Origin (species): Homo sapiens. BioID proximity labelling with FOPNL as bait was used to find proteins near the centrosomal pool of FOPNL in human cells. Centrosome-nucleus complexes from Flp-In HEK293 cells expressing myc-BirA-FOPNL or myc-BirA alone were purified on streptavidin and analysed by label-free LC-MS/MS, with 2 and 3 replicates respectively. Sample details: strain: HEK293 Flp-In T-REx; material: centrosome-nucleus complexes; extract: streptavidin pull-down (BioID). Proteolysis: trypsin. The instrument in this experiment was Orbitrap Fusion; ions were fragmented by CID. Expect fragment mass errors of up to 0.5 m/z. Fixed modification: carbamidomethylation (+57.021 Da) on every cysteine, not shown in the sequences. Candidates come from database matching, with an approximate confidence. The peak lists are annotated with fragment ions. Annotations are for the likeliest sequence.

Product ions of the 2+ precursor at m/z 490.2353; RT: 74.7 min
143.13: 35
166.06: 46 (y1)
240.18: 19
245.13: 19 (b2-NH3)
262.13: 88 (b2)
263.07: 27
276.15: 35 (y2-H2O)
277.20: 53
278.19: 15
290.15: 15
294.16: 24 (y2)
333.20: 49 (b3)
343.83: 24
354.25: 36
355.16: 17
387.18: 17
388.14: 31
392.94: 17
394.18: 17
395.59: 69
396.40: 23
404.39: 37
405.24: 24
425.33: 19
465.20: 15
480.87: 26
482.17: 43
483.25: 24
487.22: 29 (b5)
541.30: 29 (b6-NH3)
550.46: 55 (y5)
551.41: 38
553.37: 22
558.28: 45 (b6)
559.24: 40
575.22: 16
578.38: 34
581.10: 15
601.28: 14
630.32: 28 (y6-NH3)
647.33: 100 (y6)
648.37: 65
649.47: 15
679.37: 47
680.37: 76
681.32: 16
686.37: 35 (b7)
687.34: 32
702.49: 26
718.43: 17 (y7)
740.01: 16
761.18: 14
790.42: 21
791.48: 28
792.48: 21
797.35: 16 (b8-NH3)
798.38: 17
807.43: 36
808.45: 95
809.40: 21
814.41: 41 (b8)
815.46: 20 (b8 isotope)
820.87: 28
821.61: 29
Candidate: FNAPGAQQF, almost certain, 99%
Elemental formula: C45H62N12O13
Calculated monoisotopic mass: 978.4559 Da
Mass error: +0.1 ppm
Intensity explained: 33%
Measured neutral mass: 978.456 Da
Termini: one end was not made by the enzyme